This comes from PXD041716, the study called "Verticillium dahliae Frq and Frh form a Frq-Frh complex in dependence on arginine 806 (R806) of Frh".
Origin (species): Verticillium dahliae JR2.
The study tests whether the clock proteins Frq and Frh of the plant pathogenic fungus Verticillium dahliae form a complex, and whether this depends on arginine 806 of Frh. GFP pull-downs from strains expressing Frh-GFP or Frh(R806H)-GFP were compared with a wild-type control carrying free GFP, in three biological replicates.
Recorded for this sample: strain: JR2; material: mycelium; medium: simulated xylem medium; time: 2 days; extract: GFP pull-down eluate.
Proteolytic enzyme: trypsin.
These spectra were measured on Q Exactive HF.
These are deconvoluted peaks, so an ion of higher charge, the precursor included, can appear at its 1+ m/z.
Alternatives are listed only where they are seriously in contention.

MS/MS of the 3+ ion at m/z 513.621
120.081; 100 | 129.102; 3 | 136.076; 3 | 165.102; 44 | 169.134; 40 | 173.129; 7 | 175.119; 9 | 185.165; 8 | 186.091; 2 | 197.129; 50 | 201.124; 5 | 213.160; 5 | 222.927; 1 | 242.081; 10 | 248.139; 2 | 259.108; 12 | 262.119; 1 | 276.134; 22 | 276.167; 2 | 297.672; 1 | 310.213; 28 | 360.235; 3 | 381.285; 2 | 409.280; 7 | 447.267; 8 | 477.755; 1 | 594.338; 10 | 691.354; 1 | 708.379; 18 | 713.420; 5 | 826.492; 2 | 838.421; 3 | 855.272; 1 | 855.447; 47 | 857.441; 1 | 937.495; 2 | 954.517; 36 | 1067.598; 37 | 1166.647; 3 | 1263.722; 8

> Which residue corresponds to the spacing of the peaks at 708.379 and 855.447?
The gap is 147.068, which matches phenylalanine (F), residue mass 147.068.

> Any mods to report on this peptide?
Yes. Mods: carbamidomethylation on K11.

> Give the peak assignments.
175.119 = y1, 360.235 = y2, 447.267 = y3, 594.338 = y4, 297.672 = y4 2+, 708.379 = y5, 855.447 = y6, 954.517 = y7, 1067.598 = y8, 1263.722 = y10, 276.134 = b2, 691.354 = y5-NH3, 838.421 = y6-NH3, 937.495 = y7-NH3, 259.108 = b2-NH3, 248.139 = a2, 169.134 = internal PV-CO, 185.165 = internal VI-CO, 197.129 = internal PV, 213.160 = internal VI, 262.119 = internal FN, 310.213 = internal PVI, 409.280 = internal PVIV, 120.081 = immonium F

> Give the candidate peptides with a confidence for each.
FQPVIVFNFSK(cam)R
Certainty: fairly confident

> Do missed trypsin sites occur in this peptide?
None present.

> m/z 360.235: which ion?
Identity of m/z 360.235: y2 - the last 2 residues (KR), charge 1+.

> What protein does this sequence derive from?
ATP-dependent RNA helicase DOB1 (BJF96_g3877, A0AA44WN79), residues 428 to 439 (not unique: other genes encoding it, 1).

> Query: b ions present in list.
b2.